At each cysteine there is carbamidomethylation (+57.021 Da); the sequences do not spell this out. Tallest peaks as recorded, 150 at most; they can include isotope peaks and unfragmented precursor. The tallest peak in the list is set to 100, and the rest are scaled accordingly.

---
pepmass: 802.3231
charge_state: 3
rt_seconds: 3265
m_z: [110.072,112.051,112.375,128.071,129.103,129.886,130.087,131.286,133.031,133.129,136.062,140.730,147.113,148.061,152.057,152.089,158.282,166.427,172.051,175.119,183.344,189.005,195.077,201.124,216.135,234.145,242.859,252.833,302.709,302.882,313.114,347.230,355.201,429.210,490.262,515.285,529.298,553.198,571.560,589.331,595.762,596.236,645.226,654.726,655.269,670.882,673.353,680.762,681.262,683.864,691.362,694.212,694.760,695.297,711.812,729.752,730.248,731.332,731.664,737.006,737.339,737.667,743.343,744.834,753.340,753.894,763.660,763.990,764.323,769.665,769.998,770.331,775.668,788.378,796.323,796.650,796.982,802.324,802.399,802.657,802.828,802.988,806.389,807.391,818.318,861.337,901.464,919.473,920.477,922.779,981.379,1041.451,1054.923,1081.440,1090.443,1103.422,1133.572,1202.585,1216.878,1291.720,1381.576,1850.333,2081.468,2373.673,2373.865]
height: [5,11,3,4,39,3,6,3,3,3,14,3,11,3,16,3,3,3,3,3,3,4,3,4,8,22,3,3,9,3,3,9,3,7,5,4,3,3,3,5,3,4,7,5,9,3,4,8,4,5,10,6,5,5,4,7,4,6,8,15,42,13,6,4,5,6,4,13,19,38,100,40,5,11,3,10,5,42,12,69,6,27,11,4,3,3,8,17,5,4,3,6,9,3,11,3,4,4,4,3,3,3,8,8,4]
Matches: {"KANDES[Phospho]NEHS[Phospho]DVIDSQELSK": 0.99}
Calculated monoisotopic mass: 2403.9469 Da; Bonds covered: 11 of 19; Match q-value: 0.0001; Protein match: Osteopontin (SPP1, P10451); Position in protein: 249-268; Taxon: Homo sapiens; Measured neutral mass: 2403.947 Da
Fragment matches: 110.07 (immonium H) | 129.10 (y1-H2O) | 130.09 (y1-NH3) | 147.11 (y1) | 216.14 (y2-H2O) | 234.15 (y2) | 347.23 (y3) | 429.21 (b4) | 553.20 (b9^2) | 645.23 (b11-H3PO4^2) | 673.35 (y6-H2O) | 691.36 (y6) | 694.21 (b11^2) | 694.76 (b12-H3PO4^2) | 769.67 (prec-H3PO4^3) | 770.00 (prec-H3PO4^3 isotope) | 770.33 (prec-H3PO4^3 2nd isotope) | 788.38 (y7-H2O) | 796.32 (prec-H2O^3) | 796.65 (prec-NH3^3) | 796.98 (prec-NH3^3 isotope) | 802.32 (prec^3) | 802.66 (prec^3 isotope) | 802.99 (prec^3 2nd isotope) | 806.39 (y7) | 807.39 (y7 isotope) | 901.46 (y8-H2O) | 919.47 (y8) | 920.48 (y8 isotope) | 1103.42 (y18^2) | 1133.57 (y10) | 1202.59 (y11-H3PO4)

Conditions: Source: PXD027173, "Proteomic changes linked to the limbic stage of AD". The sample under study is from Homo sapiens. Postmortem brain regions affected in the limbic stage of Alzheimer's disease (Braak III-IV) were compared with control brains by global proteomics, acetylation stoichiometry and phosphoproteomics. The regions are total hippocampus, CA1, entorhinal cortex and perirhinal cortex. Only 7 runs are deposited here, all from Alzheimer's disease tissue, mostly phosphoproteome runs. Experimental condition: material: brain tissue, hippocampal formation; clinical group: Alzheimer's disease (Braak stage III-IV); extract: Fe(III)-IMAC phosphopeptide enrichment. The sample was digested using trypsin. Fragmentation: HCD; instrument: Q Exactive HF.